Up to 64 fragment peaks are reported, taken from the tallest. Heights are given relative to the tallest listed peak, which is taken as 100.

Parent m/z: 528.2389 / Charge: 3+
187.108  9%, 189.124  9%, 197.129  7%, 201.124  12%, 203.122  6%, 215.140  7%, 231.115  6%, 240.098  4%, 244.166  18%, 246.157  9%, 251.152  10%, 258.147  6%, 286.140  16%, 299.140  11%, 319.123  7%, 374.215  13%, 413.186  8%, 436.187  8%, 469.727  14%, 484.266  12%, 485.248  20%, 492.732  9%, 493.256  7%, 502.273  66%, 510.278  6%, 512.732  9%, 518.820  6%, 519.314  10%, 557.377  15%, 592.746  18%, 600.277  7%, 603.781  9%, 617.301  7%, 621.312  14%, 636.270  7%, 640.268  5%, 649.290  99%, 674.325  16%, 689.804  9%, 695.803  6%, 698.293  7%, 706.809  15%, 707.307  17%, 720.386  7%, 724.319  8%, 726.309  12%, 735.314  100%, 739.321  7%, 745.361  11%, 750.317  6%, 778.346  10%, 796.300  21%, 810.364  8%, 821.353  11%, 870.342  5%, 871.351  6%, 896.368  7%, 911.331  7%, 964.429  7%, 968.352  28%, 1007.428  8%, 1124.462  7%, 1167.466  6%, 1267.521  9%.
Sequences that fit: not identified
Measured neutral mass: 1581.695 Da

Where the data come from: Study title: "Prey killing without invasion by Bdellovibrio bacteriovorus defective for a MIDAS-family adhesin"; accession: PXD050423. Conditions of this sample: organism: Escherichia coli prey with Bdellovibrio bacteriovorus predator; strain: B. bacteriovorus HD100 Δbd0875 on E. coli S17-1; material: empty bdelloplasts enriched by Percoll gradient; genotype: predator deletion of bd0875 (MIDAS adhesin). Proteolysis: trypsin. How were the spectra acquired? On Q Exactive, using HCD.